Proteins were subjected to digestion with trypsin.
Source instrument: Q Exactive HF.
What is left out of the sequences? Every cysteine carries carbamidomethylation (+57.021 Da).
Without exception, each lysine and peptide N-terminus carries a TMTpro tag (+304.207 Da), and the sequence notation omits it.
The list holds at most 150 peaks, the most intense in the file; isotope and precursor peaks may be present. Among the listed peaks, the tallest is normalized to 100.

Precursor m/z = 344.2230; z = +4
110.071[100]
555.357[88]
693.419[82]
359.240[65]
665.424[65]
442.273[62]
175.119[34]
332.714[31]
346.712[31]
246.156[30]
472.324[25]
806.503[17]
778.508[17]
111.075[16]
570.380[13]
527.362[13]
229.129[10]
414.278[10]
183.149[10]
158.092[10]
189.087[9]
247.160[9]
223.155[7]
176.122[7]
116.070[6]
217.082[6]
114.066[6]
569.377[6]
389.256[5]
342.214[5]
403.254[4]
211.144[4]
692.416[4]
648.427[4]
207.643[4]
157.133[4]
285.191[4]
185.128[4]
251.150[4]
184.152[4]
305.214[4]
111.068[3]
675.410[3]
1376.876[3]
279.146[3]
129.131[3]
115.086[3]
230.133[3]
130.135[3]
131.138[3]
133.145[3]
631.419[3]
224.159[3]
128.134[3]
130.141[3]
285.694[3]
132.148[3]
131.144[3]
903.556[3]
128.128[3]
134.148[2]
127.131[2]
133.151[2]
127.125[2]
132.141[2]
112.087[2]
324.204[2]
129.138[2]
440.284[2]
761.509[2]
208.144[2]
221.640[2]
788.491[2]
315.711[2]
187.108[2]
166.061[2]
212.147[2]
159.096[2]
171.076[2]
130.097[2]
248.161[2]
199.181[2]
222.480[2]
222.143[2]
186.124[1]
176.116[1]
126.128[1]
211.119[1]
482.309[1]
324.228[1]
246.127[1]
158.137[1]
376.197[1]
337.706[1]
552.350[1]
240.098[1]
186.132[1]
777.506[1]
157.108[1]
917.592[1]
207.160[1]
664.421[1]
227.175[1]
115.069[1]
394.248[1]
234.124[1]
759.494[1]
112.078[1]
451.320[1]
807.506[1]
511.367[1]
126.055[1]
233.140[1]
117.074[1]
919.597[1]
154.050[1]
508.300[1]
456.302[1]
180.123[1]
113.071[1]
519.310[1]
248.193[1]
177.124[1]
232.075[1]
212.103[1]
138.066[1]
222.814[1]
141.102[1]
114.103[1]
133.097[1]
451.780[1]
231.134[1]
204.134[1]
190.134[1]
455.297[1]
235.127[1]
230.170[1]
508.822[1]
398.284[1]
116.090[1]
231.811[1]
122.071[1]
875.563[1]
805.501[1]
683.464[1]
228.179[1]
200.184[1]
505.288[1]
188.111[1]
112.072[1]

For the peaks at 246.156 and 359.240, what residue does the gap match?
For a gap of 113.084, the match is leucine or isoleucine (L/I), with residue mass 113.084.

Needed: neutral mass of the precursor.
1372.863 Da, calculated as (m/z − 1.00728) × 4.

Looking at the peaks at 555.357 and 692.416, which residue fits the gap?
It works out to 137.059, which fits histidine (H) (residue mass 137.059).

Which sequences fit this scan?
HIHIPLLAR
Assignment confidence: 99%

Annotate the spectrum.
175.119 (y1+) | 246.156 (y2+) | 359.240 (y3+) | 180.123 (y3++) | 472.324 (y4+) | 569.377 (y5+) | 285.191 (y5++) | 442.273 (b1+) | 221.640 (b1++) | 555.357 (b2+) | 692.416 (b3+) | 346.712 (b3++) | 805.501 (b4+) | 403.254 (b4++) | 451.780 (b5++) | 157.108 (y1-H2O+) | 158.092 (y1-NH3+) | 229.129 (y2-NH3+) | 342.214 (y3-NH3+) | 455.297 (y4-NH3+) | 552.350 (y5-NH3+) | 337.706 (b3-H2O++) | 394.248 (b4-H2O++) | 414.278 (a1+) | 527.362 (a2+) | 664.421 (a3+) | 777.506 (a4+) | 157.133 (LA-CO internal) | 183.149 (IP-CO internal) | 185.128 (LA internal) | 199.181 (LL-CO internal) | 211.144 (IP internal) | 223.155 (IH-CO internal) | 227.175 (LL internal) | 251.150 (IH internal) | 324.228 (IPL internal) | 110.071 (immonium H) | 112.087 (immonium R-NH3) | 305.214 (tag ion) | 126.128 (reporter ion) | 127.125 (reporter ion) | 127.131 (reporter ion) | 128.128 (reporter ion) | 128.134 (reporter ion) | 129.131 (reporter ion) | 129.138 (reporter ion) | 130.135 (reporter ion) | 130.141 (reporter ion) | 131.138 (reporter ion) | 131.144 (reporter ion) | 132.141 (reporter ion) | 132.148 (reporter ion) | 133.145 (reporter ion) | 133.151 (reporter ion) | 134.148 (reporter ion) | 111.075 (immonium H M+1) | 112.078 (immonium H M+2) | 158.137 (LA-CO internal M+1) | 159.096 (y1-NH3+ M+1) | 176.122 (y1+ M+1) | 177.124 (y1+ M+2) | 186.132 (LA internal M+1) | 200.184 (LL-CO internal M+1) | 224.159 (IH-CO internal M+1) | 230.133 (y2-NH3+ M+1) | 231.134 (y2-NH3+ M+2) | 247.160 (y2+ M+1) | 248.161 (y2+ M+2) | 285.694 (y5++ M+1)

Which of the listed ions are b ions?
b1, b2, b3, b4 and b5.

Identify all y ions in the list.
y1, y2, y3, y4 and y5.